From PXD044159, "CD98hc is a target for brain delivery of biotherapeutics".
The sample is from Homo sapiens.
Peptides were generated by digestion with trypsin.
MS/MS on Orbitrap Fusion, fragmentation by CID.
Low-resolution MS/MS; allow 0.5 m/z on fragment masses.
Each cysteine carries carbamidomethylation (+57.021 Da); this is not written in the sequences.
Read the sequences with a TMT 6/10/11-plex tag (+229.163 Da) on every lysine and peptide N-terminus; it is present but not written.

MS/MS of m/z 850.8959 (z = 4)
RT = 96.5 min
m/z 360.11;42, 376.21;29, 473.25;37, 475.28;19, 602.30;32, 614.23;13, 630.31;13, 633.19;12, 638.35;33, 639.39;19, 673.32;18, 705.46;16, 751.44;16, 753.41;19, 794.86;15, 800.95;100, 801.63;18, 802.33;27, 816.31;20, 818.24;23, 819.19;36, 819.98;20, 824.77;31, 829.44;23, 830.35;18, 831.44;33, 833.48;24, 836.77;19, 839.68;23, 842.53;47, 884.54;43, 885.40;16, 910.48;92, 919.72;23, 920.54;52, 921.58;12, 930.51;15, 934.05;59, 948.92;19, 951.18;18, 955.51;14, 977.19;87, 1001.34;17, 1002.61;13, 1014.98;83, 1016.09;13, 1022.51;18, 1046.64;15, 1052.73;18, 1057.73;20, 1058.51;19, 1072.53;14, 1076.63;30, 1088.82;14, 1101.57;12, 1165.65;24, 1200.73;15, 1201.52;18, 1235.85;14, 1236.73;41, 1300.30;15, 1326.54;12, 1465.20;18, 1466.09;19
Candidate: KQDDADQDMMMAGM[+15.9949]ASQAAQEAEINAR
Assignment confidence: highly likely
Other contenders: KQDDADQDMMM[+15.9949]AGMASQAAQEAEINAR (less likely)
Modified residues: oxidation on M14
Formula: C130[13C]8H228N38[15N]2O51S4
Mass error: -0.7 ppm
Share of listed intensity explained: 22%
From protein: Laminin subunit gamma-1 (LAMC1, P11047)
Species: Homo sapiens
Order not shown by the fragments: K1-Q7, D8-M10, A12-A15, S16-Q17, N25-R27
Annotation, assuming the first:
360.11	y3
473.25	y4
602.30	y5
630.31	b7²⁺
673.32	y6
753.41	y14²⁺ or b9²⁺
802.33	y7
819.19	b10²⁺
884.54	b11²⁺
930.51	y8
948.92	y18²⁺ or b13²⁺
1001.34	y9
1057.73	b15²⁺
1072.53	y10
1200.73	b18²⁺ or y11
1300.30	b20²⁺